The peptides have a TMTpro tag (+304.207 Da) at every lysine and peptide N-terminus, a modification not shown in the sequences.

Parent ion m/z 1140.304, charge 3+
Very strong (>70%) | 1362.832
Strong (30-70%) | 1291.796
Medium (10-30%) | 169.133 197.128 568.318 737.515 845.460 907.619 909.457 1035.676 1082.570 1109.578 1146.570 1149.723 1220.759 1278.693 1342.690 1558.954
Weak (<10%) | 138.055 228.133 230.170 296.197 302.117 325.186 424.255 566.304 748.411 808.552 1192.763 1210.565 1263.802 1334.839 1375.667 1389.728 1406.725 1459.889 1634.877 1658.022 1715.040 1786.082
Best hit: KAVQGGAAAPVVGAVQPVPGM(ox)PPM(ox)PQAPR
Confidence: secure
Modifications: oxidation on M21 and oxidation on M24
Calculated monoisotopic mass: 3417.8874 Da
Explained intensity: 80%
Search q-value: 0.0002
Neutral mass: 3417.890 Da
Residues the ladder does not order: V15-V18, P19-M21, P22-M24, P25-R29
Peak assignments: y5 = 568.318, y8 +PPM(ox) = 909.457, y11 +PGM(ox) = 1210.565, b1 +K = 737.515, b2 +A = 808.552, b3 +V = 907.619, b4 +Q = 1035.676, b6 +GG = 1149.723, b7 +A = 1220.759, b8 +A = 1291.796, b9 +A = 1362.832, b10 +P = 1459.889, b11 +V = 1558.954, b12 +V = 1658.022, b13 +G = 1715.040, b14 +A = 1786.082, y7-CH4SO = 748.411, y8-CH4SO = 845.460, y11-CH4SO = 1146.570, y13-CH4SO = 1342.690, a7 = 1192.763, a8 = 1263.802, a9 = 1334.839, int(PV-CO) = 169.133, int(PV) = 197.128, int(VQ) = 228.133, int(PVV) = 296.197, int(PGM(ox)) = 302.117, int(VQP) = 325.186, int(VQPV) = 424.255

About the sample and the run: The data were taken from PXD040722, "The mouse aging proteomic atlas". The sample was obtained from Mus musculus. Digestion protease: trypsin. Measurements were performed with Orbitrap Fusion Lumos as the instrument.